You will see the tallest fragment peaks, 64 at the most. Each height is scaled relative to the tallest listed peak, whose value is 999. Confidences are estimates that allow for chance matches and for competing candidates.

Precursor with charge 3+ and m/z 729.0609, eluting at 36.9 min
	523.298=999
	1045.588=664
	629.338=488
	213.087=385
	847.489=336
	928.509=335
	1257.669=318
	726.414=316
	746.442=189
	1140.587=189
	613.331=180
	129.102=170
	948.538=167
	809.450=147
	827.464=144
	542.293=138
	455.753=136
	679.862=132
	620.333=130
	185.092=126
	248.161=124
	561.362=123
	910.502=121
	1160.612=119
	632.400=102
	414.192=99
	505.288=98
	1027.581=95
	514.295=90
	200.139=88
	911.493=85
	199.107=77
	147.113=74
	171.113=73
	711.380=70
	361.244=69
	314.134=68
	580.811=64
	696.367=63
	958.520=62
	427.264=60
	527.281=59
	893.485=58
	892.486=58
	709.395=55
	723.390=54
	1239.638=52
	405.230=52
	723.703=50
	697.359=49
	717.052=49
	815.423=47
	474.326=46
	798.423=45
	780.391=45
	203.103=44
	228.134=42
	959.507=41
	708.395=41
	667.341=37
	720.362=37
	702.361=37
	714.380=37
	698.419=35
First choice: AKNLDAITTPDPTTNASLLTK - 99%
Mods: none | Formula: C94H161N25O34 | Bond coverage: 18 of 20 | Measured neutral mass: 2184.161 Da
Marked peaks: 147.11 -> y1; 248.16 -> y2; 361.24 -> y3; 474.33 -> y4; 561.36 -> y5; 632.40 -> y6; 746.44 -> y7; 847.49 -> y8; 948.54 -> y9; 1045.59 -> y10; 523.30 -> y10(2+); 1160.61 -> y11; 580.81 -> y11(2+); 1257.67 -> y12; 629.34 -> y12(2+); 679.86 -> y13(2+); 200.14 -> b2; 427.26 -> b4; 542.29 -> b5; 613.33 -> b6; 726.41 -> b7; 827.46 -> b8; 928.51 -> b9; 1140.59 -> b11; 129.10 -> y1-H2O; 1027.58 -> y10-H2O; 514.30 -> y10-H2O(2+); 620.33 -> y12-H2O(2+); 709.40 -> b7-NH3; 809.45 -> b8-H2O; 405.23 -> b8-H2O(2+); 910.50 -> b9-H2O; 455.75 -> b9-H2O(2+); 698.42 -> a7; 723.39 -> prec-NH3(3+); 171.11 -> int. TP-CO; 185.09 -> int. PD-CO; 199.11 -> int. TP; 203.10 -> int. TT; 213.09 -> int. PD; 228.13 -> int. NL; 314.13 -> int. TPD

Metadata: Sample details: run type: standard. Dissociation method: HCD. Material: synthetic peptides.